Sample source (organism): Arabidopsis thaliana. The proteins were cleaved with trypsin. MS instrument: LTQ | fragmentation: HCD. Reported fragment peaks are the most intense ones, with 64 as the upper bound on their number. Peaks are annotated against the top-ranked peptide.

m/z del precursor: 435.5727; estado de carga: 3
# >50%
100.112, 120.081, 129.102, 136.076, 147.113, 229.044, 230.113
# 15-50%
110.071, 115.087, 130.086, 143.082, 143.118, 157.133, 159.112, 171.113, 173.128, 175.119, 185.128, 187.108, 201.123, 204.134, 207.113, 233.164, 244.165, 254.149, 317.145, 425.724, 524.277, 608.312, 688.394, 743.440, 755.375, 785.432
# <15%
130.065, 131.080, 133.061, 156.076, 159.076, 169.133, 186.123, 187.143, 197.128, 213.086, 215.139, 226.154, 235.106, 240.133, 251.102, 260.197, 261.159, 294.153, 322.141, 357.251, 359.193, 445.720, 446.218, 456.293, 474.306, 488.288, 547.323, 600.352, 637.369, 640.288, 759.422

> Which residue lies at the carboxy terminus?
Lysine (K).

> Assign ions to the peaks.
147.113 y1 +K; 244.165 y2 +P; 547.323 y5 +GVF; 785.432 y7 +TH; 187.108 b2 +VS; 129.102 y1-H2O; 130.086 y1-NH3; 226.154 y2-H2O; 240.133 b3-H2O; 159.112 a2; 294.153 int(HGV); 322.141 int(SAY); 110.071 imm. H; 120.081 imm. F; 136.076 imm. Y

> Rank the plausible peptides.
VSAYVTHGVFPK (0.99)

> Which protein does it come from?
Ribose-phosphate pyrophosphokinase 4 (PRS4, Q680A5), residues 272 to 283; it is shared, with other genes numbering 2.